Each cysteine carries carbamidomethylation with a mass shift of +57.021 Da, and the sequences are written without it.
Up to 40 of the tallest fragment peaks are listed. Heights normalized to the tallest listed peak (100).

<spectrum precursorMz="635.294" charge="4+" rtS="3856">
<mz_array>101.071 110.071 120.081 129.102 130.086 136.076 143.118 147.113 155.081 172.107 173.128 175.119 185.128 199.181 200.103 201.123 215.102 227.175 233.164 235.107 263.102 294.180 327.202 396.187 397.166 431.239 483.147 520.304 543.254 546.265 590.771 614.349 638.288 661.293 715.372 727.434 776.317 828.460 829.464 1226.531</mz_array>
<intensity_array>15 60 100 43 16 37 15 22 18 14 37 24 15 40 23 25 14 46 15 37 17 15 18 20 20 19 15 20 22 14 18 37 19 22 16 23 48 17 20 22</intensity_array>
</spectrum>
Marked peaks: y1 +K at 147.113 | y2 +F at 294.180 | y3 +H at 431.239 | y4 +D at 546.265 | y5 +D at 661.293 | y6 +D at 776.317 | y10 at 1226.531 | b2 +QA at 200.103 | y1-H2O at 129.102 | y1-NH3 at 130.086 | b4-H2O at 396.187 | b4-NH3 at 397.166 | b5-H2O at 543.254 | b11-H2O 2+ at 590.771 | a1 at 101.071 | a2 at 172.107 | int LS-CO at 173.128 | int LS at 201.123 | int VD at 215.102 | int DF-CO at 235.107 | int DF at 263.102 | int DDDH at 483.147 | Imm-H at 110.071 | Imm-F at 120.081 | Imm-Y at 136.076
Proposed sequence: QAVDFLSNEGHIYSTVDDDHFK isolated at M+1
Match probability: 50%
Other candidates: QAVDFLSN(deam)EGHIYSTVDDDHFK [35%]; something else [15%]
Taxon: Homo sapiens

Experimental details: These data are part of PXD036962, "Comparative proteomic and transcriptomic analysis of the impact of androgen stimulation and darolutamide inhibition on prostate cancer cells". The biological source of the sample is Homo sapiens. Sample conditions: strain: VCaP; material: prostate cancer cell line. Peptides were generated by digestion with trypsin. Peptides were fragmented with HCD and the spectra were recorded on Q Exactive Plus.